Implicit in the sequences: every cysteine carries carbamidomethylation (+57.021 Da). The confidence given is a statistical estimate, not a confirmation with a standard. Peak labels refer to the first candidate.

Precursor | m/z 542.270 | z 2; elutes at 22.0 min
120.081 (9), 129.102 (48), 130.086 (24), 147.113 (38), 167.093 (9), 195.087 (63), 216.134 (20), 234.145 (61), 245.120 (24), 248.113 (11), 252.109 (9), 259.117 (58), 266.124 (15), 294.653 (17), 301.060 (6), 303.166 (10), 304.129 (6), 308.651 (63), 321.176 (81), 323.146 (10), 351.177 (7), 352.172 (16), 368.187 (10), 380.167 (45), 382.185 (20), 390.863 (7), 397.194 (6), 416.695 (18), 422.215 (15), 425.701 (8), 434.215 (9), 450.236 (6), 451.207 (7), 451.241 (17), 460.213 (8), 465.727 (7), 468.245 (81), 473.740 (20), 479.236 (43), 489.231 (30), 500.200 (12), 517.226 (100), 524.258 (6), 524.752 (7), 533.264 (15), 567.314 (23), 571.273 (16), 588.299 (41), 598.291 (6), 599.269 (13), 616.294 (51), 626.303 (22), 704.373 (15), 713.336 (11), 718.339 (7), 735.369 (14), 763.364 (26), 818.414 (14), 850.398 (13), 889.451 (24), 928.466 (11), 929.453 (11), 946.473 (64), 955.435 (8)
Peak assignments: b5 at 517.226, y3 at 321.176, y4 at 468.245, y9 at 946.473, b2 at 195.087, b6(2+) at 308.651, y2 at 234.145, b5(2+) at 259.117, b6 at 616.294, y1-H2O at 129.102, b4 at 380.167, a6 at 588.299, y1 at 147.113, a5 at 489.231, b7 at 763.364, y1-NH3 at 130.086, y8 at 889.451, y5 at 567.314, y2-H2O at 216.134, b7(2+) at 382.185, y9(2+) at 473.740, b8-H2O(2+) at 416.695, a4 at 352.172, prec-H2O(2+) at 533.264, b3 at 266.124, ANHV internal at 422.215, y6 at 704.373, a7 at 735.369, y7 at 818.414, b6-NH3 at 599.269, b8 at 850.398, b5-NH3 at 500.200, y9-H2O at 928.466, y9-NH3 at 929.453, b3-H2O at 248.113, ANH internal at 323.146, y3-H2O at 303.166, a2 at 167.093, Imm-F at 120.081, NH internal at 252.109, b8(2+) at 425.701, b9-H2O(2+) at 460.213, NHV internal at 351.177, y4-H2O at 450.236
Sequence: HGANHVFSSK
Chance of being right: 0.99
Matched intensity: 84%
Measured neutral mass: 1082.525 Da

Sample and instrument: The sample was digested using trypsin. Instrument: Orbitrap Fusion.